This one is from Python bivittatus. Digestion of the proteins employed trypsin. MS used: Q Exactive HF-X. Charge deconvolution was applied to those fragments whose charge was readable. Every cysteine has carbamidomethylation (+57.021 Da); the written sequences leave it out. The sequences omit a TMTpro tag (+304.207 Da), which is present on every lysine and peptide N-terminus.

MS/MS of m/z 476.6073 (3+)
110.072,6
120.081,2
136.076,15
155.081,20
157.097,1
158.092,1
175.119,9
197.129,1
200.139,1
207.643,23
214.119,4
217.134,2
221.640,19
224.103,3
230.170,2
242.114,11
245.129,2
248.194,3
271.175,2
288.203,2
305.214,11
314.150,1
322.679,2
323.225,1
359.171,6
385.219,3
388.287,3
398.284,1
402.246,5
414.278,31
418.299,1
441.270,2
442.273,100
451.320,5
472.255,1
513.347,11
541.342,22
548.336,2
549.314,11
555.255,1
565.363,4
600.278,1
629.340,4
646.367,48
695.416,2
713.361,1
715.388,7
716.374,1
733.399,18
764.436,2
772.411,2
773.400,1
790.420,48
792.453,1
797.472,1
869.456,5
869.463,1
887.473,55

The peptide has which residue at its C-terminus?
Arginine (R)

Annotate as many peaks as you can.
175.119 (y1 +R), 288.203 (y2 +I), 402.246 (y3 +N), 549.314 (y4 +F), 646.367 (y5 +P), 733.399 (y6 +S), 790.420 (y7 +G), 887.473 (y8 +P), 442.273 (b1 +H), 221.640 (b1++), 541.342 (b2 +V), 271.175 (b2++), 695.416 (b4 +PG), 158.092 (y1-NH3), 385.219 (y3-NH3), 629.340 (y5-NH3), 715.388 (y6-H2O), 716.374 (y6-NH3), 772.411 (y7-H2O), 773.400 (y7-NH3), 869.463 (y8-H2O), 764.436 (b5-H2O), 414.278 (a1), 513.347 (a2), 155.081 (int. PG), 197.129 (int. VP), 217.134 (int. PF-CO), 224.103 (int. PGS-H2O), 242.114 (int. PGS), 245.129 (int. PF), 359.171 (int. PFN), 472.255 (int. PFNI), 600.278 (int. PGSPFN), 110.072 (Imm-H), 120.081 (Imm-F), 305.214 (tag ion)

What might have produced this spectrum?
HVPGSPFNIR
Assignment confidence: 99%